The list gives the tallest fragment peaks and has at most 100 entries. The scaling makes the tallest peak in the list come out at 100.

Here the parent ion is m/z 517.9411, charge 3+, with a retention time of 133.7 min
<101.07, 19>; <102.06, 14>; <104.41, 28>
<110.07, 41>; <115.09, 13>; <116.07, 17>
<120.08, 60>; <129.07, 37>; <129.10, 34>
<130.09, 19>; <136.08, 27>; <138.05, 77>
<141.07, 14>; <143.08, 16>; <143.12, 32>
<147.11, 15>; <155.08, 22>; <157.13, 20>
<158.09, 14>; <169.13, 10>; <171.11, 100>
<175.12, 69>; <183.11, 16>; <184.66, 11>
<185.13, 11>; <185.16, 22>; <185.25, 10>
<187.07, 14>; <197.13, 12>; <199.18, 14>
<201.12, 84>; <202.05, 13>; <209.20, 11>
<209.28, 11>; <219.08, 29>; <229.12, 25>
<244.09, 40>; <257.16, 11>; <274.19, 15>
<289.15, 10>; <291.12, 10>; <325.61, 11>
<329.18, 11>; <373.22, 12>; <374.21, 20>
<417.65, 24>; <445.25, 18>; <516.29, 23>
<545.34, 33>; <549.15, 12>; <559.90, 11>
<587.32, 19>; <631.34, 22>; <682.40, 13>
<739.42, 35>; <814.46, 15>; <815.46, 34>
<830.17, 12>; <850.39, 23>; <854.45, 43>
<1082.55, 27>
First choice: LGADIDIDGHTAVVR [0.99]
Theoretical neutral mass: 1550.8053 Da
Precursor mass error: -2.4 ppm
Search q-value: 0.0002
Protein: UDP-N-acetylglucosamine 1-carboxyvinyltransferase (murA, Q7WDY6)
Measured neutral mass: 1550.801 Da
Ion assignments: [(175.12, "y1"), (274.19, "y2"), (545.34, "y5"), (682.40, "y6"), (739.42, "y7"), (854.45, "y8"), (1082.55, "y10"), (171.11, "b2"), (158.09, "y1-NH3"), (257.16, "y2-NH3"), (143.12, "a2"), (244.09, "int(GAD)"), (110.07, "imm. H")]

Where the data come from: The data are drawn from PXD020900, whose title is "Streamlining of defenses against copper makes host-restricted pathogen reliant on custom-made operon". In terms of species, the sample is from Bordetella bronchiseptica. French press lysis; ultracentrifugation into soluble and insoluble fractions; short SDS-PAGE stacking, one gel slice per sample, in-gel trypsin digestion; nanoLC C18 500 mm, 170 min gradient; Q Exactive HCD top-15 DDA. Sample details: material: cells; medium: Stainer-Scholte medium. The proteins underwent trypsin digestion. These spectra were measured on Q Exactive.